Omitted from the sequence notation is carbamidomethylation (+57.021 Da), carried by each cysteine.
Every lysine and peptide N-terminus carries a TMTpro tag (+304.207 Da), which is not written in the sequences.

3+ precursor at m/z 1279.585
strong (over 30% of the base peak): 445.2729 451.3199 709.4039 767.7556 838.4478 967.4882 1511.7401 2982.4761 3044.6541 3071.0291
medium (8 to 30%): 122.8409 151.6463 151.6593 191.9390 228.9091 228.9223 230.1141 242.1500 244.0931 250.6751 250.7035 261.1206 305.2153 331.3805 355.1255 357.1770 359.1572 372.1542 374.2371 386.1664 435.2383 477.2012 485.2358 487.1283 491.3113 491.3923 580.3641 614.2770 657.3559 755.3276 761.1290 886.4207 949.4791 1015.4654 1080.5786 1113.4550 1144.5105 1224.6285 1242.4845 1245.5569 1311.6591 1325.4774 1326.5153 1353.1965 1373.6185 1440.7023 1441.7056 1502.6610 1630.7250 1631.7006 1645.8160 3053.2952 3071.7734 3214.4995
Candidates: {"S(+79.97)APDGGDEETQEQLQDQIAESGSIEEEEK": "99%"}
Formula: C142[13C]14H249N36[15N]4O69P
Matched intensity: 53%
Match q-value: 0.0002
Protein match: WD repeat and FYVE domain-containing protein 3 (Wdfy3, Q6VNB8)
Residues: 2474-2502
Neutral mass: 3835.733 Da
Order not shown by the fragments: S1-D4, G5-E9, T10-I18, G22-S23
Marked peaks: TQ internal = 230.1141, QL internal = 242.1500, QD internal = 244.0931, cleaved tag = 305.2153, LQD internal = 357.1770, ETQ internal = 359.1572, QDQ internal = 372.1542, QEQ internal = 386.1664, b2-H3PO4 = 445.2729, y1 = 451.3199, QLQD internal = 485.2358, y2 = 580.3641, b4-H3PO4 = 657.3559, y3 = 709.4039, b4 = 755.3276, y4 = 838.4478, b7-H3PO4 = 886.4207, y5-H2O = 949.4791, y5 = 967.4882, b8-H3PO4 = 1015.4654, y6 = 1080.5786, b9-H3PO4 = 1144.5105, y8 = 1224.6285, b9 = 1242.4845, b10-H3PO4 = 1245.5569, y9 = 1311.6591, b11-H3PO4 = 1373.6185, y10 = 1440.7023, y10 13C = 1441.7056, b12-H3PO4 = 1502.6610, y11 = 1511.7401, b13-H3PO4 = 1630.7250

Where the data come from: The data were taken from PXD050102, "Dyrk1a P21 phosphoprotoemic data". Material from Mus musculus was analysed. Sample conditions: material: whole brain; time: postnatal day 21; extract: phosphopeptide immunoaffinity enrichment. The protein sample was treated with trypsin for digestion. The spectra come from Orbitrap Fusion, and fragmentation was by HCD.